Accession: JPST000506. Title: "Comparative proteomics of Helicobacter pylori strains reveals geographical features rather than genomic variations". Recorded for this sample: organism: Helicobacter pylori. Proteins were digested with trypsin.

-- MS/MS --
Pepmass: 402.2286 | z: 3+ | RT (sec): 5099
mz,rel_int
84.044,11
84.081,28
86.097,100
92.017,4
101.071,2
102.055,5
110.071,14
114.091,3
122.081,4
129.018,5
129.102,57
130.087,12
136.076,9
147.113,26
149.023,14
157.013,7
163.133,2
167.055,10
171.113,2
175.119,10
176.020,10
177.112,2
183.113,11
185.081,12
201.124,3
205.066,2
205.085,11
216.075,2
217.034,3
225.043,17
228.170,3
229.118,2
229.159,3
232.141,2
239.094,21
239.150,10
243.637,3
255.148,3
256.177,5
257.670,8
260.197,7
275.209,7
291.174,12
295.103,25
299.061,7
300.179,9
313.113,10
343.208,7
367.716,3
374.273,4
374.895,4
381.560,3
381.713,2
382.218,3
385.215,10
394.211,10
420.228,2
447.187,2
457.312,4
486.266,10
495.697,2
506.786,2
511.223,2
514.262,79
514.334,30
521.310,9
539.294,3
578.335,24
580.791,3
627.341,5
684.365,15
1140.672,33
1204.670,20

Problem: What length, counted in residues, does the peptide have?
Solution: The peptide has 10 residues.

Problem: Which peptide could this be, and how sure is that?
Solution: VREELGM(ox)VKK - high, 99%

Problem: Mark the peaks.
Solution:
86.097,imm. L/I
514.262,b4
129.102,y1-H2O
514.334,y5-CH4SO
84.081,imm. K-NH3
147.113,y1
578.335,y5
1204.670,p
684.365,b6
130.087,y1-NH3
84.044,imm. E-H2O
486.266,a4
239.150,b2-NH3
385.215,b3
521.310,y4
275.209,y2
256.177,b2
102.055,imm. E
627.341,b5
457.312,y4-CH4SO
374.273,y3
447.187,internal ELGM(ox)